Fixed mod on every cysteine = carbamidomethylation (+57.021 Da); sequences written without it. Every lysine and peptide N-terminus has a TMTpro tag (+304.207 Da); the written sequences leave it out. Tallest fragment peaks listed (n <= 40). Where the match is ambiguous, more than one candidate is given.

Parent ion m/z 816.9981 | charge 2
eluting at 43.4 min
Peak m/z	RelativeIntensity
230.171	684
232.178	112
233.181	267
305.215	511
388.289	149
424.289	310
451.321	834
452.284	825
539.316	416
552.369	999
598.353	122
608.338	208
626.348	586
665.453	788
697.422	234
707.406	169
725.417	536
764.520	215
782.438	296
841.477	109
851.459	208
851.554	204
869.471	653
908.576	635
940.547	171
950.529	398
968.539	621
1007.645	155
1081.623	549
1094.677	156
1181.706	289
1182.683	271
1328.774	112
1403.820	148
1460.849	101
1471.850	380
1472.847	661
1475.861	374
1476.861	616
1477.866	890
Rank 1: FSSVGSVITK
Reliability: 0.99
Next best: -
Modified residues: only the fixed ones
Chemical formula: C62[13C]14H127N13[15N]4O21
Monoisotopic mass: 1631.9744 Da
Error: +4.5 ppm
Intensity explained: 70%
Neutral mass: 1631.982 Da
Cleavage: one end was not made by the enzyme
Assigned peaks:
* 305.215 = cleaved tag
* 424.289 = a1+
* 451.321 = y1+
* 452.284 = b1+
* 539.316 = b2+
* 552.369 = y2+
* 598.353 = a3+
* 608.338 = b3-H2O+
* 626.348 = b3+
* 665.453 = y3+
* 697.422 = a4+
* 707.406 = b4-H2O+
* 725.417 = b4+
* 764.520 = y4+
* 782.438 = b5+
* 841.477 = a6+
* 851.459 = b6-H2O+
* 851.554 = y5+
* 869.471 = b6+
* 908.576 = y6+
* 940.547 = a7+
* 950.529 = b7-H2O+
* 968.539 = b7+
* 1007.645 = y7+
* 1081.623 = b8+
* 1094.677 = y8+
* 1181.706 = y9+

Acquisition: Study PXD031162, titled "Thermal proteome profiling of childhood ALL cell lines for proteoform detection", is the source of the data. The sample is from Homo sapiens. Conditions of this sample: material: cells; health: childhood B cell precursor acute lymphoblastic leukemia; extract: soluble protein after heat treatment; fraction: 56. Digest: trypsin. Acquired on Q Exactive HF with HCD.